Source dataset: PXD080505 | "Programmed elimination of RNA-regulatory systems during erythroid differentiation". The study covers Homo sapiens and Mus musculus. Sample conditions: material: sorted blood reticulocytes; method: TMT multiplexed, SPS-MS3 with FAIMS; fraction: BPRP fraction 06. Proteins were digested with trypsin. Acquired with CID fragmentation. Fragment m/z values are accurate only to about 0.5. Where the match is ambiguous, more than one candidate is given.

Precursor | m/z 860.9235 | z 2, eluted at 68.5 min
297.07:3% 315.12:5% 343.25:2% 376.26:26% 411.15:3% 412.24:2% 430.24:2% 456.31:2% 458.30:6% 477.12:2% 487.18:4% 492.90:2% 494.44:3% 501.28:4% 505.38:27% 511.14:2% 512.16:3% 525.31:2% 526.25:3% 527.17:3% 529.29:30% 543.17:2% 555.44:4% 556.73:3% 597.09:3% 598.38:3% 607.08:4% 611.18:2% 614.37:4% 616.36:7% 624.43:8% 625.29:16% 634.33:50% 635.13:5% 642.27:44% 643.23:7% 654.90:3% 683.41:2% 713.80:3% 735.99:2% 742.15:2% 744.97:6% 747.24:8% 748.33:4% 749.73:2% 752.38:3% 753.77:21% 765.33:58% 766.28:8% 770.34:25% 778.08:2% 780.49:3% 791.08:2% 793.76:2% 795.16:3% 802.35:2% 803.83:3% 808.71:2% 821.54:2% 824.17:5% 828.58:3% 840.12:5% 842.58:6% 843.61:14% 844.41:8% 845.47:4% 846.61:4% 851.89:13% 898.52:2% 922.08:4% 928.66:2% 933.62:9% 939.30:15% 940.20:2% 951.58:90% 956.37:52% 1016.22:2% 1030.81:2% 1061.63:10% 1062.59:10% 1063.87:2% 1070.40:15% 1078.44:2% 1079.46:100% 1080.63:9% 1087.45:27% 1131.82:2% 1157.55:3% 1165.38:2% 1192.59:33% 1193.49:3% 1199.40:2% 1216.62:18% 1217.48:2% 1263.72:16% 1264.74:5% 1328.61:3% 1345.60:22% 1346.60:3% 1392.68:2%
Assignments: 376.26: y1 +K[TMT6plex], 505.38: y2 +E, 634.33: y3 +E, 765.33: y4 +M, 951.58: y5 +W, 1079.46: y6 +Q, 1192.59: y7 +I, 1263.72: y8 +A, 1392.68: y9 +E, 753.77: y10(2+) +N, 458.30: b4, 529.29: b5 +A, 642.27: b6 +I, 770.34: b7 +Q, 956.37: b8 +W, 1087.45: b9 +M, 1216.62: b10 +E, 1345.60: b11 +E, 616.36: y3-H2O, 1061.63: y6-H2O, 511.14: b5-H2O, 512.16: b5-NH3, 624.43: b6-H2O, 625.29: b6-NH3, 752.38: b7-H2O, 939.30: b8-NH3, 1070.40: b9-NH3, 1199.40: b10-NH3, 1328.61: b11-NH3, 430.24: a4, 501.28: a5, 851.89: prec-H2O(2+), 643.23: b6 13C, 766.28: y4 13C, 940.20: b8-NH3 13C, 1080.63: y6 13C, 1193.49: y7 13C, 1217.48: b10 13C, 1264.74: y8 13C, 1346.60: b11 13C
ID: DVNEAIQWMEEK[TMT6plex] (0.99)
Modified residues: a TMT 6/10/11-plex tag on K12
Theoretical neutral mass: 1719.8341 Da
Explained intensity: 79%
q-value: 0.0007
Taxon: Mus musculus
Observed mass: 1719.832 Da
Order taken from the database: D1-V2